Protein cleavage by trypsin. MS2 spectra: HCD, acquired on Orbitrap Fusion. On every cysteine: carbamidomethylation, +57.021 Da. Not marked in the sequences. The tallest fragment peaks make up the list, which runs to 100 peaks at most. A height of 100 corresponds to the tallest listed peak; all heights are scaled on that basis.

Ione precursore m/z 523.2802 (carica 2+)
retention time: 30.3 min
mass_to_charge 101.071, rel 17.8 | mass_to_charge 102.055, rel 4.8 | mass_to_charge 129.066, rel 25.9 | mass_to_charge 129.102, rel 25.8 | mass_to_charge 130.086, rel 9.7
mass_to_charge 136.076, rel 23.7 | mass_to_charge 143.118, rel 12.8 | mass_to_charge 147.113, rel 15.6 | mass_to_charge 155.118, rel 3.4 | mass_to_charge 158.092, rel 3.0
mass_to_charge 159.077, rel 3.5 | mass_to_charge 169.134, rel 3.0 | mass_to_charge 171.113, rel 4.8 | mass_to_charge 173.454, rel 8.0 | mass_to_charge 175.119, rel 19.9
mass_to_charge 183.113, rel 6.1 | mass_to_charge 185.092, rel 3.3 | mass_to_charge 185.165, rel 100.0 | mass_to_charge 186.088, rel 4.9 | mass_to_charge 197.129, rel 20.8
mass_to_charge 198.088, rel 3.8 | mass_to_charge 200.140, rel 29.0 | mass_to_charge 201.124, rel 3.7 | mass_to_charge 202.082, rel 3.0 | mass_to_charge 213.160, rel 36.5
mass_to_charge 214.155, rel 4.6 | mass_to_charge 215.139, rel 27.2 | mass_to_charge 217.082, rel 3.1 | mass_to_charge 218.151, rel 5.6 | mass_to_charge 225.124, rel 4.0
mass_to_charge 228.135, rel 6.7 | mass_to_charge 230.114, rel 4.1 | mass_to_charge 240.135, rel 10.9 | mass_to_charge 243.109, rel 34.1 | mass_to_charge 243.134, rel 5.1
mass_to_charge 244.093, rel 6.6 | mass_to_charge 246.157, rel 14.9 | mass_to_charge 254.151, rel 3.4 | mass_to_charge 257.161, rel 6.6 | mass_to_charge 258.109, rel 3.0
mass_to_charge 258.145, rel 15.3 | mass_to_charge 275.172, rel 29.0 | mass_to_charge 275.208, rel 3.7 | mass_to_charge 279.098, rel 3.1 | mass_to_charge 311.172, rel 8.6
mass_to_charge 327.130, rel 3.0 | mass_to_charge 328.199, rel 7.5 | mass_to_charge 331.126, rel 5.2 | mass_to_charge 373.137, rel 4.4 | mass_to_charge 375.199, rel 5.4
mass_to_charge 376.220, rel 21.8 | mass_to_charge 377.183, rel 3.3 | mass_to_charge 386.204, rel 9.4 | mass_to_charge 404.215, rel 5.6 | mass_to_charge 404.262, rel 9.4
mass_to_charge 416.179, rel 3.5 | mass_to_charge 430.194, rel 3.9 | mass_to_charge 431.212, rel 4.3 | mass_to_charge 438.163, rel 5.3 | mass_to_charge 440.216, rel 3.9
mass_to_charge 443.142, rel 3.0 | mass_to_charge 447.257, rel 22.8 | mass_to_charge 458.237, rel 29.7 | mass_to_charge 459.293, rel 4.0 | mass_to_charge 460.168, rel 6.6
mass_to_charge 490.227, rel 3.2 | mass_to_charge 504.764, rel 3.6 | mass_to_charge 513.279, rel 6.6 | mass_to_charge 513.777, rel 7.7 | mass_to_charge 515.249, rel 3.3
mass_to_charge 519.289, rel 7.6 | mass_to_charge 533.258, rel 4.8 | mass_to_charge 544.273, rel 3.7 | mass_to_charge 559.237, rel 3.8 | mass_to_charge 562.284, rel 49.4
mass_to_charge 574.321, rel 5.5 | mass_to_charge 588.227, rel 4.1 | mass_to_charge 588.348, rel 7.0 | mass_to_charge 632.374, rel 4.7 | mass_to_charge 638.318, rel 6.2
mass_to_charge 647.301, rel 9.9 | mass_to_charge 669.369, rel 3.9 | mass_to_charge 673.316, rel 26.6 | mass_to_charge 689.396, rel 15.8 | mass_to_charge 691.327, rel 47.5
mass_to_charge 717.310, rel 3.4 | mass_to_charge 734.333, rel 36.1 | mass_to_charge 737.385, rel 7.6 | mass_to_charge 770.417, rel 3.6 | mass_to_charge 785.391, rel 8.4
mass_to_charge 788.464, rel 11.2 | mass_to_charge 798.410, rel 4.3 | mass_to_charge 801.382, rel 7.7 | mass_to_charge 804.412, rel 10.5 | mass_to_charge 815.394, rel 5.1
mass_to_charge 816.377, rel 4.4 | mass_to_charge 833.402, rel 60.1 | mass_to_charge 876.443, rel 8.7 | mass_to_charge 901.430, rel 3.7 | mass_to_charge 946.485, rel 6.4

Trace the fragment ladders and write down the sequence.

For the precursor at m/z 523.2802 in charge state 2+, the neutral mass is 1044.546 Da.

Beginning at water plus a proton (19.018), read the y ions from the C-terminus:
y1 147.113: +128.095 = K
y2 275.172: +128.059 = Q
y3 404.215: +129.043 = E
y4 533.258: +129.043 = E
y5 647.301: +114.043 = N
y6 734.333: +87.032 = S
y7 833.402: +99.069 = V
y8 946.485: +113.083 = L/I
Between the last y ion and the whole peptide (MH+): 99.07 = V

Answer: the peptide is VIVSNEEQK, with calculated mass 1044.545 Da. These steps cannot tell L from I.

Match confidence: 0.99
Interpreted peaks: 101.071 (imm Q), 102.055 (imm E), 129.102 (y1-H2O), 130.086 (y1-NH3), 147.113 (y1), 185.165 (a2), 213.160 (b2), 257.161 (y2-H2O), 258.145 (y2-NH3), 275.172 (y2), 331.126 (int. SNE), 373.137 (int. NEE), 386.204 (y3-H2O), 404.215 (y3), 430.194 (int. VSNE), 460.168 (int. SNEE), 515.249 (y4-H2O), 533.258 (y4), 647.301 (y5), 717.310 (y6-NH3), 734.333 (y6), 815.394 (y7-H2O), 816.377 (y7-NH3), 833.402 (y7), 946.485 (y8)
Further peaks fit a co-eluting peptide: QIGVRDEAR (2+, m/z 522.28): 175.119 (y1), 246.157 (y2), 375.199 (y3), 490.227 (y4), 669.369 (b6), 798.410 (b7)